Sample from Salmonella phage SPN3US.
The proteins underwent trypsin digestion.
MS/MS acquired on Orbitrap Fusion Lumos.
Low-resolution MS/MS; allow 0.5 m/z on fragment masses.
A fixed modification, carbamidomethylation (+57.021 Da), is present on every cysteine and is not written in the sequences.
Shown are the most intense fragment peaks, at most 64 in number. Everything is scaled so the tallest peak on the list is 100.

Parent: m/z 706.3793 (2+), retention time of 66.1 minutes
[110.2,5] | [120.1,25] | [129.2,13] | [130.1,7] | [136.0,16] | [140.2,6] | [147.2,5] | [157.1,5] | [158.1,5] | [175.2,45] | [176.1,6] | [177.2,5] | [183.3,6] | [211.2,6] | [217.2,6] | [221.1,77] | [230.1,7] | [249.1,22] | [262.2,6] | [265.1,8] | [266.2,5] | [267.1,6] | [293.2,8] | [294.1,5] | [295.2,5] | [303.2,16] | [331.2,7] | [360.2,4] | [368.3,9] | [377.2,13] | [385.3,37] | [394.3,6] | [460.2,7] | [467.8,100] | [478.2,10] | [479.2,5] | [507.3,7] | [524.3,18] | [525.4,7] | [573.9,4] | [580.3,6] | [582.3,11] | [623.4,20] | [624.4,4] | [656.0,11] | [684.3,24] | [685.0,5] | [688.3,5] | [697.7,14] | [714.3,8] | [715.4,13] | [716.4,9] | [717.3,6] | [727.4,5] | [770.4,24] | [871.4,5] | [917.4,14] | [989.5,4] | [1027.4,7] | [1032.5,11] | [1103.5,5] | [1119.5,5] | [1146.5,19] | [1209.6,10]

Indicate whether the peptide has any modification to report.
None.

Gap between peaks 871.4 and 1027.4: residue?
The step is 156.0; arginine (R) has residue mass 156.1 and matches it.

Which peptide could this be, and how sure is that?
TFNDFFVRPLR (0.99)

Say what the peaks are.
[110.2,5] [?] | [120.1,25] [immonium F] | [129.2,13] [?] | [130.1,7] [?] | [136.0,16] [?] | [140.2,6] [?] | [147.2,5] [?] | [157.1,5] [y1-H2O] | [158.1,5] [?] | [175.2,45] [y1] | [176.1,6] [?] | [177.2,5] [?] | [183.3,6] [?] | [211.2,6] [?] | [217.2,6] [?] | [221.1,77] [a2] | [230.1,7] [?] | [249.1,22] [b2] | [262.2,6] [?] | [265.1,8] [?] | [266.2,5] [?] | [267.1,6] [?] | [293.2,8] [?] | [294.1,5] [?] | [295.2,5] [?] | [303.2,16] [?] | [331.2,7] [?] | [360.2,4] [?] | [368.3,9] [y3-NH3] | [377.2,13] [?] | [385.3,37] [y3] | [394.3,6] [y6 2+] | [460.2,7] [b4-H2O] | [467.8,100] [y7 2+] | [478.2,10] [b4] | [479.2,5] [?] | [507.3,7] [?] | [524.3,18] [y4-NH3] | [525.4,7] [?] | [573.9,4] [?] | [580.3,6] [?] | [582.3,11] [y9 2+] | [623.4,20] [y5-NH3] | [624.4,4] [y5-NH3 isotope] | [656.0,11] [y10 2+] | [684.3,24] [?] | [685.0,5] [?] | [688.3,5] [?] | [697.7,14] [parent-H2O 2+] | [714.3,8] [?] | [715.4,13] [?] | [716.4,9] [?] | [717.3,6] [?] | [727.4,5] [?] | [770.4,24] [y6-NH3] | [871.4,5] [b7] | [917.4,14] [y7-NH3] | [989.5,4] [?] | [1027.4,7] [b8] | [1032.5,11] [y8-NH3] | [1103.5,5] [?] | [1119.5,5] [?] | [1146.5,19] [y9-NH3] | [1209.6,10] [a10]

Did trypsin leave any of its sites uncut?
The peptide contains none.

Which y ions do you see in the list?
y1, y3, y6, y7, y9 and y10.

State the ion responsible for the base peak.
The m/z 467.8 peak is y7 2+, meaning the last 7 residues (FFVRPLR), charge 2+.